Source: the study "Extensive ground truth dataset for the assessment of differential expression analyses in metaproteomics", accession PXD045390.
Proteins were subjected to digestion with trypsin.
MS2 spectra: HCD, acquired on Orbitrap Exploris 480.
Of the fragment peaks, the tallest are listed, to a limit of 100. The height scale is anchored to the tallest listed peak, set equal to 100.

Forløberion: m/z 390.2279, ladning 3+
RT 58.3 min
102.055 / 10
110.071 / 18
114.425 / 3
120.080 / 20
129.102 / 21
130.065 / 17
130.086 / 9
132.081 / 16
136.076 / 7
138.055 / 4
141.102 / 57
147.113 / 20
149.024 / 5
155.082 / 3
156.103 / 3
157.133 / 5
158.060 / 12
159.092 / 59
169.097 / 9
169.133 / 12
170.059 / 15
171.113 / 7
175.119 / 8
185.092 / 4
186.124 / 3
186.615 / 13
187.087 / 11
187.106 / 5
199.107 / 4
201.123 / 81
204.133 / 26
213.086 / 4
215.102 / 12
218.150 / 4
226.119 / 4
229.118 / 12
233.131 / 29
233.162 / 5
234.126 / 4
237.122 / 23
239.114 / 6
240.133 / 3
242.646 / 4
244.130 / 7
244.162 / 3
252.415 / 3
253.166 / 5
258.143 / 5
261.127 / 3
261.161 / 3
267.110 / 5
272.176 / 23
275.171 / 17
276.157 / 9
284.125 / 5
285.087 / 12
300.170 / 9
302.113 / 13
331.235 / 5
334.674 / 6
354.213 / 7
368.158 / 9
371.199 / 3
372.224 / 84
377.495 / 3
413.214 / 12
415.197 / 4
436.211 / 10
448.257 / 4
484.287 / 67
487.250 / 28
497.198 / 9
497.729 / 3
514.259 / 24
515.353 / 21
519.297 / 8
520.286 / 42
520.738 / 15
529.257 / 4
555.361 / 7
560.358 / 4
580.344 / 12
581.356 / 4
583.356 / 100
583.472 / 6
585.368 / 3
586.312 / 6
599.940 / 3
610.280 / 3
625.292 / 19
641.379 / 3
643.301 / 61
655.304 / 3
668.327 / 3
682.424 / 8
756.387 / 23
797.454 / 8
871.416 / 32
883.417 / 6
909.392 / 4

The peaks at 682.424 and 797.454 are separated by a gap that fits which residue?
The peaks are 115.030 apart, matching aspartate (D) with residue mass 115.027.

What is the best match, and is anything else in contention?
IRVDVVDPAGK
Match confidence: very high

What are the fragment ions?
[(583.356, "b5"), (372.224, "y4"), (484.287, "b4"), (487.250, "y5"), (204.133, "y2"), (129.102, "y1-H2O"), (147.113, "y1"), (275.171, "y3"), (186.615, "y4++"), (130.086, "y1-NH3"), (682.424, "b6"), (797.454, "b7"), (354.213, "y4-H2O"), (244.130, "y5++"), (555.361, "a5"), (253.166, "b2-NH3"), (258.143, "y3-NH3"), (187.106, "y2-NH3"), (284.125, "int(DPA)"), (226.119, "int(PAG)"), (242.646, "b4++"), (186.124, "y2-H2O")]
Likely co-fragmented peptide: LWDIETHEK (3+, m/z 390.86): y2 276.157, b2 300.170, y3 413.214, b3 415.197, y4 514.259, y5 643.301, y6 756.387, y7 871.416